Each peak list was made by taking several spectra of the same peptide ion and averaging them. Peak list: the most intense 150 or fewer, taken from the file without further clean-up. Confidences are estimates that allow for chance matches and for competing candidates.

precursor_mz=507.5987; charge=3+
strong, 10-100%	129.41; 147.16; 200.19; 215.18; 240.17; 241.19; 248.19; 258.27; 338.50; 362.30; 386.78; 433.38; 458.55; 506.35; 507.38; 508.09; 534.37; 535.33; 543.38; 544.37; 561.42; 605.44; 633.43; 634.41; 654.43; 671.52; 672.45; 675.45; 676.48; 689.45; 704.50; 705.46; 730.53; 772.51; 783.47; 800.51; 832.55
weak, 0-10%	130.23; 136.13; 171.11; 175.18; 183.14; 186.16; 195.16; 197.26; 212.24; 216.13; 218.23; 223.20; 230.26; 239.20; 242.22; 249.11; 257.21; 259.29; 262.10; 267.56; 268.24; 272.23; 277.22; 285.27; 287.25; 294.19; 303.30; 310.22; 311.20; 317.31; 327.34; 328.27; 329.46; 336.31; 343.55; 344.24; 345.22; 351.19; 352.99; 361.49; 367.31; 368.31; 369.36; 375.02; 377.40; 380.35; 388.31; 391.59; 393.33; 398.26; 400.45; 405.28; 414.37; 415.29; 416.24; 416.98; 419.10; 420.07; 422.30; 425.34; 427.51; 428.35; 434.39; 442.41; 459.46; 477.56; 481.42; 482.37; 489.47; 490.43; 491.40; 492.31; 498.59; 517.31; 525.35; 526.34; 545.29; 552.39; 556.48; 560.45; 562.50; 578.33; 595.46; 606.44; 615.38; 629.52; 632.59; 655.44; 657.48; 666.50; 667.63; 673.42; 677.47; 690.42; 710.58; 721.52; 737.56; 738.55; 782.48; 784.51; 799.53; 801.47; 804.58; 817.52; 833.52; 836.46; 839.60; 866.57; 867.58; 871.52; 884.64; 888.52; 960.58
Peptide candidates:
- TRFEVAQQQANTK 99%
Mods: none
Share of listed intensity explained: 46%
Order not shown by the fragments: T1-R2
What each peak is: 534.37 = b4 | 633.43 = b5 | 704.50 = b6 | 433.38 = y4 | 672.45 = y6-NH3 | 605.44 = a5 | 832.55 = b7 | 689.45 = y6 | 561.42 = y5 | 800.51 = y7-NH3 | 544.37 = y5-NH3 | 634.41 = b5 13C | 240.17 = b2-H2O | 535.33 = b4 13C | 147.16 = y1 | 248.19 = y2 | 362.30 = y3 | 705.46 = b6 13C | 258.27 = b2 | 543.38 = y5-H2O | 400.45 = y7-H2O²⁺ | 345.22 = y3-NH3 or y6²⁺ | 817.52 = y7 | 673.42 = y6-NH3 13C | 405.28 = b3 | 833.52 = b7 13C | 801.47 = y7-NH3 13C | 690.42 = y6 13C | 562.50 = y5 13C | 434.39 = y4 13C | 960.58 = b8 | 888.52 = y8 | 545.29 = y5-NH3 13C

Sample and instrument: In terms of species, the sample is from Zea mays. Method used for fragmentation: HCD. Fragments were measured at unit resolution, so match them within 0.5 m/z.